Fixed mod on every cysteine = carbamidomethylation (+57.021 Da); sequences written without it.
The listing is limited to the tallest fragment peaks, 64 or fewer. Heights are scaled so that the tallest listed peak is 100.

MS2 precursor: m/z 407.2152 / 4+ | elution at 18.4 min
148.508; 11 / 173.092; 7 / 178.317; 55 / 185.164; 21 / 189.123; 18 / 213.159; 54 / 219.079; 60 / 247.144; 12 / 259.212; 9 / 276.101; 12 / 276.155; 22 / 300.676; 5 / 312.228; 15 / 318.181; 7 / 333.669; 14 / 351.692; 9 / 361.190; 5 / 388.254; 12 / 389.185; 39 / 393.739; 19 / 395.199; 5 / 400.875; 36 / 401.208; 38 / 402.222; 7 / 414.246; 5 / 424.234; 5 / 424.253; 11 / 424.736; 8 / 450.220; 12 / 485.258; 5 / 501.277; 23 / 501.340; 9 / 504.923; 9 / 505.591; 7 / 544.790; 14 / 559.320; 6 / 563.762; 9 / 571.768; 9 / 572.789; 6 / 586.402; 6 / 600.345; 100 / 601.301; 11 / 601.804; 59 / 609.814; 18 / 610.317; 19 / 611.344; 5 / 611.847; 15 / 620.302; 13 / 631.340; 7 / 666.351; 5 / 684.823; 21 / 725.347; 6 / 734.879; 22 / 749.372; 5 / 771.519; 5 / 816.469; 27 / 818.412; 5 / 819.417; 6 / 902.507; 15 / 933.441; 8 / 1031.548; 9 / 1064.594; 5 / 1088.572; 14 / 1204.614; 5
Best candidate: IKELGWASEGDKHR, probability 99%
Modified residues: none
Chemical formula: C71H112N22O22
Calculated mass: 1624.8322 Da
Bonds covered: 11 of 13
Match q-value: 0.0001
Neutral mass: 1624.832 Da
Residues the ladder does not order: G5-W6, A7-S8
Peak labels: 450.220 (y8 2+), 571.768 (y10 2+), 504.923 (y13 3+), 424.253 (z3), 725.347 (z6), 563.762 (z10 2+), 620.302 (z11 2+), 684.823 (z12 2+), 259.212 (c2), 388.254 (c3), 501.340 (c4), 902.507 (c8), 1031.548 (c9), 1088.572 (c10), 544.790 (c10 2+), 666.351 (c12 2+), 734.879 (c13 2+)
Likely co-fragmented peptide: VIVSPAAR/2 at m/z 406.75, with 213.159 (b2), 312.228 (b3), 414.246 (y4), 501.277 (y5), 600.345 (y6)

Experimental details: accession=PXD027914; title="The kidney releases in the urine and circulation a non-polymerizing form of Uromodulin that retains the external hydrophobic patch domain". Proteins were digested with trypsin. The spectra were recorded with EThcD fragmentation.